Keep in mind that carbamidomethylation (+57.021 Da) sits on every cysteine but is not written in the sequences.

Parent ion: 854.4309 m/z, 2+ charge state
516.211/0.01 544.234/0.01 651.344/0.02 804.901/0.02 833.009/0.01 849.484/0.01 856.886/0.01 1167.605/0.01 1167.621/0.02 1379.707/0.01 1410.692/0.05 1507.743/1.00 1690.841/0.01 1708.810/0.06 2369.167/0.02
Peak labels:
ion	m/z
y_5	651.344
y_14 2+	804.901
y_7	849.484
y_12	1410.692
y_13	1507.743
Match: VTPPEGYDVVTVFRE
Confidence in the match: high
Could also be: -
PTMs: none
Calculated monoisotopic mass: 1706.8516 Da
Mass error: -2.5 ppm
Intensity explained: 86%
Backbone bonds with an ion: 5 of 14
Precursor neutral mass: 1706.847 Da
Stretches of unproven order: P4-D8, T11-E15

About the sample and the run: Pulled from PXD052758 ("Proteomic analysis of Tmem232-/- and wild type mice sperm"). The material is from Mus musculus. Enzymatic digestion was performed using trypsin. The instrument used was timsTOF Pro. Multiply charged fragments may be listed at their singly charged m/z, since the data were charge-deconvoluted.